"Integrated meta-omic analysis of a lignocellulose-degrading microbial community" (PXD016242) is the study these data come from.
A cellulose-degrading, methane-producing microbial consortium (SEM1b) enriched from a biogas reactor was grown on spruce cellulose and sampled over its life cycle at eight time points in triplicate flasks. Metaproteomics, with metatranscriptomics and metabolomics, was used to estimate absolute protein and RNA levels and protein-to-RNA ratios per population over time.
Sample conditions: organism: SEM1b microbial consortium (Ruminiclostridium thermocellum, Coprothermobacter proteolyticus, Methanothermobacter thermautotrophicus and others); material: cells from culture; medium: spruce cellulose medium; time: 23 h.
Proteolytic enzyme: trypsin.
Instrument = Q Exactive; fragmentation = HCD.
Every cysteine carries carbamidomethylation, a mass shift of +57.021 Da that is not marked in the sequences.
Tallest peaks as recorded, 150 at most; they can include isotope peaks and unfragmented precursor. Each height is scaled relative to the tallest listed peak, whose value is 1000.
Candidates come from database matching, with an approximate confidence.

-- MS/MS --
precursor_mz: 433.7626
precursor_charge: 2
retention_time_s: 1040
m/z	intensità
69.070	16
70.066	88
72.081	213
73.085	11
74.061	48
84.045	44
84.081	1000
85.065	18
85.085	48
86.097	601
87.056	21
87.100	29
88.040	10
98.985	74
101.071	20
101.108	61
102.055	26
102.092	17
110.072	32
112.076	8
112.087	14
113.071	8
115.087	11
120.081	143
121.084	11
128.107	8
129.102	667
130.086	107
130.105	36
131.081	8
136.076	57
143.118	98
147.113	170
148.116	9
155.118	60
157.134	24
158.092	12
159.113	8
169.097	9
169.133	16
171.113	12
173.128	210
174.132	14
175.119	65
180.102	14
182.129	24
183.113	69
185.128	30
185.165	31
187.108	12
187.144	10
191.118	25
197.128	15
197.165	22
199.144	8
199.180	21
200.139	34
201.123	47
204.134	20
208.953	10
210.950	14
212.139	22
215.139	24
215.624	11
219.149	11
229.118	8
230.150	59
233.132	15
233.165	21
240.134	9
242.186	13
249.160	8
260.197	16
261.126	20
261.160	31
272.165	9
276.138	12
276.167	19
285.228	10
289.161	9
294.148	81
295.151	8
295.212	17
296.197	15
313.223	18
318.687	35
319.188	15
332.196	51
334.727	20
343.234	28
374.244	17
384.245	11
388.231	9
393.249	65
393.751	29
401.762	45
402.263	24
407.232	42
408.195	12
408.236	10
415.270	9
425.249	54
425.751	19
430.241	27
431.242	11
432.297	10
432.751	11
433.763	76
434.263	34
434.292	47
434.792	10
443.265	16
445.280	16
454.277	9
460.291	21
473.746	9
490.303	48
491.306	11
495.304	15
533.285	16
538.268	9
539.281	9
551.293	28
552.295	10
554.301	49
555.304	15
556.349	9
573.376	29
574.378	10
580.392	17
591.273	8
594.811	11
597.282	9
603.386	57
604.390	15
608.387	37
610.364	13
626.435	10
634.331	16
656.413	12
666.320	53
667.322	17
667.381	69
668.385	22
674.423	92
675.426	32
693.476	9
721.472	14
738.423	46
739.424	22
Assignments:
- 147.113: y1 +K
- 294.148: y2 +M(+15.99)
- 407.232: y3 +L
- 554.301: y4 +F
- 667.381: y5 +I
- 738.423: y6 +A
- 200.139: b2 +KA
- 313.223: b3 +I
- 460.291: b4 +F
- 573.376: b5 +L
- 129.102: y1-H2O
- 130.086: y1-NH3
- 230.150: y2-CH4SO
- 276.138: y2-H2O
- 343.234: y3-CH4SO
- 490.303: y4-CH4SO
- 603.386: y5-CH4SO
- 674.423: y6-CH4SO
- 182.129: b2-H2O
- 183.113: b2-NH3
- 295.212: b3-H2O
- 296.197: b3-NH3
- 443.265: b4-NH3
- 556.349: b5-NH3
- 656.413: b6-CH4SO
- 101.108: a1
- 285.228: a3
- 432.297: a4
- 401.762: prec-CH4SO++
- 425.249: prec-NH3++
- 433.763: prec++
- 332.196: internal-AIF
- 374.244: internal-IFL
- 408.195: internal-FLM(+15.99)
- 445.280: internal-AIFL
- 84.081: K-NH3 immonium
- 86.097: L/I immonium
- 120.081: F immonium
- 85.085: K-NH3 immonium iso1
- 87.100: L/I immonium iso1
- 121.084: F immonium iso1
- 130.105: y1-H2O iso1
- 148.116: y1 iso1
- 295.151: y2 iso1
- 402.263: prec-CH4SO++ iso1
- 408.236: y3 iso1
- 425.751: prec-NH3++ iso1
- 434.263: prec++ iso1
- 491.306: y4-CH4SO iso1
- 555.304: y4 iso1
- 574.378: b5 iso1
- 604.390: y5-CH4SO iso1
- 668.385: y5 iso1
- 675.426: y6-CH4SO iso1
- 739.424: y6 iso1
Putative peptide: KAIFLM(+15.99)K (high, 99%)
Calculated mass: 865.5095 Da
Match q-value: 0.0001
Species: Acetivibrio thermocellus
Precursor neutral mass: 865.511 Da
Stretches of unproven order: none